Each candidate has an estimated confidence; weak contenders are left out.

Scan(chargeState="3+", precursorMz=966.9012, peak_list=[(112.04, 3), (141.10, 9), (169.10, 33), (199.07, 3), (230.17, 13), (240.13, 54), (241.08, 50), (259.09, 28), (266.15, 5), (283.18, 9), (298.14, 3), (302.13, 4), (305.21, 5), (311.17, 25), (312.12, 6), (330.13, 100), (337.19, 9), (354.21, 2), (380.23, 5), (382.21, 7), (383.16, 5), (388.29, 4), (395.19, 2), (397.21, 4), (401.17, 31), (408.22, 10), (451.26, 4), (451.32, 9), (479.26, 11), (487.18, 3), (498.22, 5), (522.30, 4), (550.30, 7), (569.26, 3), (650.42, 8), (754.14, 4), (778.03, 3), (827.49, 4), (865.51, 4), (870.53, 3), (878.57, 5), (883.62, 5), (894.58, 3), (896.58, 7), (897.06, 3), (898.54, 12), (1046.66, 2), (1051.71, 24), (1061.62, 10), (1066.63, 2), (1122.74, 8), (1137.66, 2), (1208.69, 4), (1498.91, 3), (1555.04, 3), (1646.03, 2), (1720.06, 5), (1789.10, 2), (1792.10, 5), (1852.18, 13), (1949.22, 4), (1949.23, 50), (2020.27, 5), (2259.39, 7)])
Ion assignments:
m/z 330.13: b3
m/z 240.13: int. AAP
m/z 1949.23: y10
m/z 241.08: b2-H2O
m/z 169.10: int. AP
m/z 401.17: b4
m/z 259.09: b2
m/z 311.17: int. AAPA
m/z 1051.71: y4
m/z 1852.18: y9
m/z 898.54: int. PPAEK[TMTpro]A
m/z 479.26: int. PAAPAA
m/z 408.22: int. PAAPA
m/z 451.32: y1
m/z 141.10: int. AP-CO
m/z 337.19: int. PAAP
m/z 1122.74: y5
m/z 2259.39: y14
m/z 312.12: b3-H2O
m/z 498.22: b5
m/z 2020.27: y11
m/z 883.62: y2
m/z 305.21: intact tag
m/z 383.16: b4-H2O
m/z 266.15: int. APP
m/z 302.13: a3
m/z 827.49: int. PPAEK[TMTpro]
m/z 569.26: b6
m/z 298.14: int. PAE
m/z 778.03: y6 2+
m/z 1555.04: y6
m/z 395.19: int. PPAE
Sequence: [Acetyl]-SEAAPAAPAAAPPAEK[TMTpro]APAK[TMTpro]K[TMTpro]
Assignment confidence: confident
Modified residues: acetylation on the N-terminus, a TMTpro tag on K16, a TMTpro tag on K20 and a TMTpro tag on K21; Chemical formula: C112[13C]21H219N27[15N]6O37; Intensity explained: 79%; Backbone bonds with an ion: 14 of 20

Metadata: In terms of species, the sample is from Mus musculus. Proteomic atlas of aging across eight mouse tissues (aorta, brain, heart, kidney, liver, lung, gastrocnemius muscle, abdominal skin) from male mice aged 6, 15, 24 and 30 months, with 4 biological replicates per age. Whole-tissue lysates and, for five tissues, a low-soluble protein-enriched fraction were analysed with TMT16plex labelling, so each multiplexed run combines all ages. Sample conditions: strain: C57BL/6J; genotype: wild type; mixed in run: ages 6, 15, 24 and 30 months. The proteins were cleaved with trypsin. Mass spectrometer: Orbitrap Fusion Lumos.